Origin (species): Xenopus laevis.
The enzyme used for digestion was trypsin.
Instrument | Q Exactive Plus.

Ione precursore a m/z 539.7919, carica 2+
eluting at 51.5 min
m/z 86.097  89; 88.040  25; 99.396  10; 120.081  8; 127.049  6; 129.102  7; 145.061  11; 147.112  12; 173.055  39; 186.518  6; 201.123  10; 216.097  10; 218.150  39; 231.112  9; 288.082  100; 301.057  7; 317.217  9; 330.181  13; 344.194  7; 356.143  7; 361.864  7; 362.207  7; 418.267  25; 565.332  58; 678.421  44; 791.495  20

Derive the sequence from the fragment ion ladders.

A precursor at m/z 539.7919 with charge 2+ means a neutral mass of 1077.569 Da.

y ions, from the C-terminus, starting at water plus a proton (19.018):
y1 147.112: +128.094 = K
y2 218.150: +71.038 = A
y3 317.217: +99.067 = V
y4 418.267: +101.050 = T
y5 565.332: +147.065 = F
y6 678.421: +113.089 = L/I
y7 791.495: +113.074 = L/I
Remainder from the last y ion to MH+: 287.08 = an unassigned stretch

b ions read from the N-terminal end; the starting point is a proton (1.007):
b2 173.055: +172.048 = tentatively D + G, order unknown
b3 288.082: +115.027 = D

Together the steps give {172.048}DLLFTVAK, with each open stretch written as its mass. I and L are not distinguished.

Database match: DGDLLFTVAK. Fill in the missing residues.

Gap 172.048 -> DG (172.048)
Whole peptide: calculated 1077.571 Da, measured 1077.569.

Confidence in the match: confident, 99%
Interpreted peaks: 86.097 = immonium L/I | 88.040 = a1 | 120.081 = immonium F | 129.102 = y1-H2O | 145.061 = a2 | 147.112 = y1 | 173.055 = b2 | 201.123 = y2-NH3 | 218.150 = y2 | 288.082 = b3 | 317.217 = y3 | 344.194 = int. LFT-H2O | 362.207 = int. LFT | 418.267 = y4 | 565.332 = y5 | 678.421 = y6 | 791.495 = y7